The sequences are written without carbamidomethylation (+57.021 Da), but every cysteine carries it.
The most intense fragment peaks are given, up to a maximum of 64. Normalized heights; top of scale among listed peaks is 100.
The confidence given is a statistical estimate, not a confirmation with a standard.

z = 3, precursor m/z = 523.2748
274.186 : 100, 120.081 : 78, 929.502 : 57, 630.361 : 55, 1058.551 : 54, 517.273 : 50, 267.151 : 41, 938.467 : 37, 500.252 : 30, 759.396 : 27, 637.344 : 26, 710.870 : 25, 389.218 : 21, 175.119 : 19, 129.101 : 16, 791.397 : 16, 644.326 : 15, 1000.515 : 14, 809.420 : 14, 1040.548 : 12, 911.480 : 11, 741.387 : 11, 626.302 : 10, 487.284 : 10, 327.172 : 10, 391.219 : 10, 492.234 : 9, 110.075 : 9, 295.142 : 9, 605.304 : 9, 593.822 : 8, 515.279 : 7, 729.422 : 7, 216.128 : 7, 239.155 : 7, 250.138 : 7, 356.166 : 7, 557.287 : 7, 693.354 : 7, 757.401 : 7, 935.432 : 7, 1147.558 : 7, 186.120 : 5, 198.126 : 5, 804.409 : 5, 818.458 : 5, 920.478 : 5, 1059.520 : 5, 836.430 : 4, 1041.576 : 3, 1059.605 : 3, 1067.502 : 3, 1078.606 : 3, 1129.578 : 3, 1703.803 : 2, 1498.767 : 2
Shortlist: {"FFSKEGLEIQDVR": "99%"}
Chemical formula: C71H110N18O22
Calculated monoisotopic mass: 1566.8042 Da
Bond coverage: 11 of 12
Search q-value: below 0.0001
Observed mass: 1566.803 Da
Order not fixed by the main ion series: G6-L7
Annotated peaks:
  120.081 F immonium
  175.119 y(1)
  250.138 y(4)-H2O^2
  267.151 a(2)
  274.186 y(2)
  295.142 b(2)
  389.218 y(3)
  500.252 y(4)-NH3
  517.273 y(4)
  593.822 y(10)^2
  630.361 y(5)
  637.344 y(11)^2
  710.870 y(12)^2
  741.387 y(6)-H2O
  759.396 y(6)
  791.397 b(7)-H2O
  809.420 b(7)
  911.480 y(8)-H2O
  929.502 y(8)
  938.467 b(8)
  1040.548 y(9)-H2O
  1058.551 y(9)

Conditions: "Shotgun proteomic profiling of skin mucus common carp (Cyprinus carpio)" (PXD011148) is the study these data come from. Organism of origin: Cyprinus carpio. Sample conditions: material: skin mucus; treatment: Ichthyophthirius multifiliis exposure by cohabitation; time: 9 days post-exposure; group: exposed 9 days. Cleavage enzyme: trypsin. Instrument for these spectra: TripleTOF 5600.